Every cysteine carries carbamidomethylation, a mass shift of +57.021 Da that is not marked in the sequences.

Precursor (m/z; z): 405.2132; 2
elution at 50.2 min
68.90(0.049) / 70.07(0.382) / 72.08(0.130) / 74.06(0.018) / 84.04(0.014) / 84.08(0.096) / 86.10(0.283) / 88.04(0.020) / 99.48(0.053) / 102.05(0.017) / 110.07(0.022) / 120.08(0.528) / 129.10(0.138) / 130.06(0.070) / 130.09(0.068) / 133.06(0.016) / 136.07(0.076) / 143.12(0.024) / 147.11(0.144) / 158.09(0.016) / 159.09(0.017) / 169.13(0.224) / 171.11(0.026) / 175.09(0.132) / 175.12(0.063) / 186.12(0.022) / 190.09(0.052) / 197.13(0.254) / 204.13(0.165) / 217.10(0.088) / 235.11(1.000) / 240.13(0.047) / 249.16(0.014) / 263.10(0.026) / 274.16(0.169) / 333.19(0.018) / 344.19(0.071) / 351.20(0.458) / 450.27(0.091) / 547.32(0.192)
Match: DFPVFGK
Certainty: 99%
Molecular formula: C40H56N8O10 | Calculated mass: 808.4119 Da | Mass error: -0.1 ppm | Share of listed intensity explained: 79% | Bond coverage: 5 of 6 | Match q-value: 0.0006 | Observed mass: 808.412 Da | Stretches of unproven order: D1-F2
Fragment annotation: y1 +K = 147.11, y2 +G = 204.13, y3 +F = 351.20, y4 +V = 450.27, y5 +P = 547.32, y5^2 = 274.16, b2 +DF = 263.10, y1-H2O = 129.10, y1-NH3 = 130.09, y2-H2O = 186.12, y3-H2O = 333.19, a1 = 88.04, a2 = 235.11, internal PV-CO = 169.13, internal PV = 197.13, internal FPV = 344.19, Imm-P = 70.07, Imm-V = 72.08, Imm-K-NH3 = 84.08, Imm-F = 120.08

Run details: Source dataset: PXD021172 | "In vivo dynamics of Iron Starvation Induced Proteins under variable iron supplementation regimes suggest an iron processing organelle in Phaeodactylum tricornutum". Source species: Phaeodactylum tricornutum. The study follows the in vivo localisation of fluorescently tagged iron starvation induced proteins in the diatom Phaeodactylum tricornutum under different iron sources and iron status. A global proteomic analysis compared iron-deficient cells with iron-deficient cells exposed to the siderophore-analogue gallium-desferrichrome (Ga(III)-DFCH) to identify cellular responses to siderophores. Sample conditions: material: cells. Cleavage enzyme: trypsin. Acquired on Q Exactive Plus.